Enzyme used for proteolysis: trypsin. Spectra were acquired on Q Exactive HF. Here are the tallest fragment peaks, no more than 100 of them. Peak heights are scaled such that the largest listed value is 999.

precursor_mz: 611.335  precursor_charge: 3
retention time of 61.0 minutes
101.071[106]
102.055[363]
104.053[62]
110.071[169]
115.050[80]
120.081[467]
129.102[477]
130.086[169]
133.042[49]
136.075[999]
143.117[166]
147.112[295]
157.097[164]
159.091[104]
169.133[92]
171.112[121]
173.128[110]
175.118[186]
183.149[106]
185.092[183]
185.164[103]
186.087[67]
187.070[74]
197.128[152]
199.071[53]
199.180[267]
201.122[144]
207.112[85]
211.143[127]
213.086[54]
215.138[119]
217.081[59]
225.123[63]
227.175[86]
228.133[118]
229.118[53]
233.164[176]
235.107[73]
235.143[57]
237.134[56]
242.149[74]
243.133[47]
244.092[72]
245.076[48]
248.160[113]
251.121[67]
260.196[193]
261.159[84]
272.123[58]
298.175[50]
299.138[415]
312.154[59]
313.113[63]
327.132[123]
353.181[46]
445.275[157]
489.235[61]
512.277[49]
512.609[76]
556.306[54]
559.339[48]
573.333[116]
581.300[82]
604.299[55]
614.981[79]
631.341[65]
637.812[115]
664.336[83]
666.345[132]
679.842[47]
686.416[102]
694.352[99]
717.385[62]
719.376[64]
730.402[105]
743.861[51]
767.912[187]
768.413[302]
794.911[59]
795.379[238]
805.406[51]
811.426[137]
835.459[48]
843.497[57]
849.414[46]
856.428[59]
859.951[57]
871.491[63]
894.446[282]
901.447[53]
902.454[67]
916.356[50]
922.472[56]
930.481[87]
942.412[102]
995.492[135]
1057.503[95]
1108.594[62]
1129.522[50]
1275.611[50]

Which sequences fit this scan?
LPSPSELHQIVENQLK, 99%

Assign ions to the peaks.
101.071: immonium Q | 102.055: immonium E | 110.071: immonium H | 129.102: y1-H2O+ | 130.086: y1-NH3+ | 147.112: y1+ | 183.149: a2+ | 211.143: b2+ | 260.196: y2+ | 298.175: b3+ | 512.277: y13+++ | 512.609: y13+++ isotope | 631.341: y5+ | 719.376: y12++ | 730.402: y6+ | 767.912: y13++ | 768.413: y13++ isotope | 811.426: y14++ | 843.497: y7+ | 859.951: y15++ | 1108.594: y9+
Probable second peptide in the scan: YYVMNDIFR (2+), giving 175.118: y1+ | 327.132: b2+ | 664.336: y5+ | 795.379: y6+ | 894.446: y7+ | 1057.503: y8+